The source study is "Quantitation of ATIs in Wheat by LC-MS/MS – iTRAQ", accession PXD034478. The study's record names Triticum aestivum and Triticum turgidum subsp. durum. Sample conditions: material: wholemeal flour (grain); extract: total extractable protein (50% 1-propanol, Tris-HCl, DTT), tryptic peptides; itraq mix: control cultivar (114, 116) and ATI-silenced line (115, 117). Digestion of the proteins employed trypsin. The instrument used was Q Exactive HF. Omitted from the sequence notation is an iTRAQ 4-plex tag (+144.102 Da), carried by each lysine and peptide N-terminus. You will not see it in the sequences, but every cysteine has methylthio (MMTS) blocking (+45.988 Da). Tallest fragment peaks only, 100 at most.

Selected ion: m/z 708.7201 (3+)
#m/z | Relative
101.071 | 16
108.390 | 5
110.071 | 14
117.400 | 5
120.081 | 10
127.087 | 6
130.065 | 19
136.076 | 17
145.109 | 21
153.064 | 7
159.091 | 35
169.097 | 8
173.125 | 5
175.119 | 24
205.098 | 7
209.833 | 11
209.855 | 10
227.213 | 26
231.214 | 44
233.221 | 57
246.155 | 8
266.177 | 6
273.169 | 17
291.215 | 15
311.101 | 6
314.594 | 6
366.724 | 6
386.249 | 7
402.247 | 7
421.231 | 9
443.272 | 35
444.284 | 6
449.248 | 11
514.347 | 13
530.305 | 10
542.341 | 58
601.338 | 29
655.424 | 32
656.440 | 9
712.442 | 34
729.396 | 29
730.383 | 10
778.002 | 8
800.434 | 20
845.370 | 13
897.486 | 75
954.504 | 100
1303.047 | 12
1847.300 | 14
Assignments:
- y1 +R, 175.119
- y3 +NL, 402.247
- y4 +Q, 530.305
- y5 +A, 601.338
- y6 +Q, 729.396
- y7 +A, 800.434
- y8 +P, 897.486
- y8²⁺, 449.248
- y9 +G, 954.504
- b1 +Q, 273.169
- b2 +I, 386.249
- b3 +G, 443.272
- b4 +V, 542.341
- b5 +I, 655.424
- b6 +G, 712.442
- a4, 514.347
- int. PA, 169.097
- imm. Q, 101.071
- imm. W, 159.091
- whole tag, 145.109
Candidate: QIGVIGWGSQGPAQAQNLR (confidence 0.99)
Formula: C90[13C]3H150N29[15N]O27; Mass error: +1.3 ppm; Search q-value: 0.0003; Neutral mass: 2123.138 Da; Residues whose order the peaks leave open: W7-Q10, N17-L18